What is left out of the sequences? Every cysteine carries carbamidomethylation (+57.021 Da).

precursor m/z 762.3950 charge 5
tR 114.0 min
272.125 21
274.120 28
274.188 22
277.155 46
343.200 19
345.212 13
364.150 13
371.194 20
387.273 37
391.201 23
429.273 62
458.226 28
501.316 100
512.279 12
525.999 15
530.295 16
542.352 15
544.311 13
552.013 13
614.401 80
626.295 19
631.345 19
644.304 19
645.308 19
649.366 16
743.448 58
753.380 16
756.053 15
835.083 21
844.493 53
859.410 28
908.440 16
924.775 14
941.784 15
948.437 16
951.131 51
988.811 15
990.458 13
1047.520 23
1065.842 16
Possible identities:
* LYVGGLKEETTEENIREHFQQYGEITELNLVR, 90%
Chemical formula: C168H263N45O56
Calculated monoisotopic mass: 3806.9115 Da
Error: +7.1 ppm
Matched intensity: 45%
Cleavages seen: 8 of 31
Protein: RRM domain-containing protein (NEMVEDRAFT_v1g101837, A7S2H6)
Residues: 12-43
Labelled peaks: y2+ 274.188; b2+ 277.155; y3+ 387.273; int(TELN) 458.226; y4+ 501.316; y5+ 614.401; y6+ 743.448; y7+ 844.493; b24+++ 951.131

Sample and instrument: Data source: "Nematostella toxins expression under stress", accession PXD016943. Derived from Nematostella vectensis. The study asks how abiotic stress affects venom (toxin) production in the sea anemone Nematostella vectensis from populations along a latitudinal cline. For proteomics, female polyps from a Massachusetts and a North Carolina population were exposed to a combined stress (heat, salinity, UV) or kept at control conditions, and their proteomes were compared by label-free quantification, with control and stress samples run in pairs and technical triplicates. Sample conditions: material: whole polyps (3 females pooled); strain: North Carolina population; treatment: control (20 °C, normal conditions). The protease used was trypsin. For these measurements the instrument was Q Exactive and fragmentation was done by HCD.